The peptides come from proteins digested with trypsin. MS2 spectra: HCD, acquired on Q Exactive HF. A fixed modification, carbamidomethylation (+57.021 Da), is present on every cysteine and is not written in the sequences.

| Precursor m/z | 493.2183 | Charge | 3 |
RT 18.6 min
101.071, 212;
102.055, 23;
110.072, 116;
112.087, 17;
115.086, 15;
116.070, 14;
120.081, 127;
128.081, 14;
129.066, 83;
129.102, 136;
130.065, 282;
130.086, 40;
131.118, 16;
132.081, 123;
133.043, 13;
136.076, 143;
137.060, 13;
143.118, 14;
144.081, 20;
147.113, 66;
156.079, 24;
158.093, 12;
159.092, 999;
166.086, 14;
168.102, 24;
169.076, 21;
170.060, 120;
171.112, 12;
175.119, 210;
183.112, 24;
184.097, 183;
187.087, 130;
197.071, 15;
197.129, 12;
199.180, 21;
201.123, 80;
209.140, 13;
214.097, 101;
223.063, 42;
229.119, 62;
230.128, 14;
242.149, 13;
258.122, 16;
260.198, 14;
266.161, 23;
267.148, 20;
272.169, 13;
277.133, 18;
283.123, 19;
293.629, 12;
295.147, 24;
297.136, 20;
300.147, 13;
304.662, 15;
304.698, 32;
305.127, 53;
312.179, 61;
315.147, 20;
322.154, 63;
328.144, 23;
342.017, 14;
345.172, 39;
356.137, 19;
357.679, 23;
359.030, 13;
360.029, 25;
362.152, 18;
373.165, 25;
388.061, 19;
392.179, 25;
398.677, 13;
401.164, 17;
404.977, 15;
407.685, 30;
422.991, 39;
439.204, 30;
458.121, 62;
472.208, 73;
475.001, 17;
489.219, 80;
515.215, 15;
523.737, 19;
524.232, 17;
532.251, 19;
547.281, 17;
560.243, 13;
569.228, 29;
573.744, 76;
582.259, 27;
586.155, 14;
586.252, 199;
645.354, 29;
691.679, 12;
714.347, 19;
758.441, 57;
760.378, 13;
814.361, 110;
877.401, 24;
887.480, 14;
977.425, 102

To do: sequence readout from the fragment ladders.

The precursor is at m/z 493.2183, its charge is 3+, and its neutral mass is 1476.633 Da.

The y series goes from the C-terminus, and its starting value is water plus a proton (19.018):
y1 175.119: +156.101 = R
y2 312.179: +137.060 = H
y3 472.208: +160.029 = C(+57.02)
y4 586.252: +114.044 = N
y(n) 814.361: +228.109 = perhaps D + L/I, or E + V, or M + P (order unknown)
y(n) 977.425: +163.064 = Y
Step from the final y ion to the whole peptide (MH+): 500.22 = residues not identified by this step

The b series goes from the N-terminus, and its starting value is a proton (1.007):
b(n) 129.066: +128.059 = perhaps Q, or A + G (order unknown)
b(n) 315.147: +186.081 = W

b 315.147 plus y 977.425 differs from the neutral mass plus two protons by 186.08 = W

From these steps alone: <128.059>WWY<228.109>NCHR.

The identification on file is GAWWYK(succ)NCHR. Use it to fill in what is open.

128.059 Da is GA, whose residues add up to 128.059.
228.109 Da is K(succ), whose residues add up to 228.111.
The whole peptide comes to 1476.636 Da, against 1476.633 measured.

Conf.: very strong, 99%
Explained peaks: a2 at 101.071, imm H at 110.072, imm R-NH3 at 112.087, b2 at 129.066, imm C(cam) at 133.043, imm Y at 136.076, y1-NH3 at 158.093, imm W at 159.092, y1 at 175.119, AW-CO internal at 230.128, AW internal at 258.122, y4++ at 293.629, y2-NH3 at 295.147, b3-H2O at 297.136, y2 at 312.179, b3 at 315.147, WW-CO internal at 345.172, WW internal at 373.165, YK(succ) internal at 392.179, y5++ at 407.685, y3 at 472.208, y6++ at 489.219, y4-NH3 at 569.228, y7-NH3++ at 573.744, y7++ at 582.259, y4 at 586.252, y5 at 814.361, y6 at 977.425